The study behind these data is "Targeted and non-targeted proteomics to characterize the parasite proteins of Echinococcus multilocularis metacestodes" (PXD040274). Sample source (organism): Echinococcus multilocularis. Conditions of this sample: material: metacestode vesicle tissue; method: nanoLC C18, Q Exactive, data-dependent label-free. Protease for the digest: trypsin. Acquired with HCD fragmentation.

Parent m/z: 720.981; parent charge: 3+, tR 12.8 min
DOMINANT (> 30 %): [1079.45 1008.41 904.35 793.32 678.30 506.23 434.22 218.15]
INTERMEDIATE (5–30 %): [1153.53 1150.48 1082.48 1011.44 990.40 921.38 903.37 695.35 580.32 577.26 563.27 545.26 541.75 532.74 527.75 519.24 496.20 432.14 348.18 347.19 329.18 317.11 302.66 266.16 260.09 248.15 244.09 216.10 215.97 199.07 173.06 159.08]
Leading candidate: HKSQVN(+0.98)GSGDAASQDDESEAK (98%)
PTMs: deamidation on N6
Calculated monoisotopic mass: 2159.9203 Da
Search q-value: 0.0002
Stretches of unproven order: H1-K2, S3-V5, G7-D10, A20-K21
Fragment matches:
159.08  AS internal
173.06  N(+0.98)G internal
216.10  SQ internal
218.15  y2
244.09  QD internal
248.15  b2-H2O
260.09  N(+0.98)GS internal
266.16  b2
317.11  N(+0.98)GSG internal
329.18  y3-H2O
347.19  y3
348.18  b6(2+)
434.22  y4
496.20  y9-NH3(2+)
506.23  b10(2+)
532.74  b11-H2O(2+)
541.75  b11(2+)
545.26  y5-H2O
563.27  y5
577.26  b12(2+)
580.32  b5
678.30  y6
695.35  b6
793.32  y7
903.37  y8-H2O
904.35  y8-NH3
921.38  y8
990.40  y9-H2O
1008.41  y9
1011.44  b10
1079.45  y10
1082.48  b11
1150.48  y11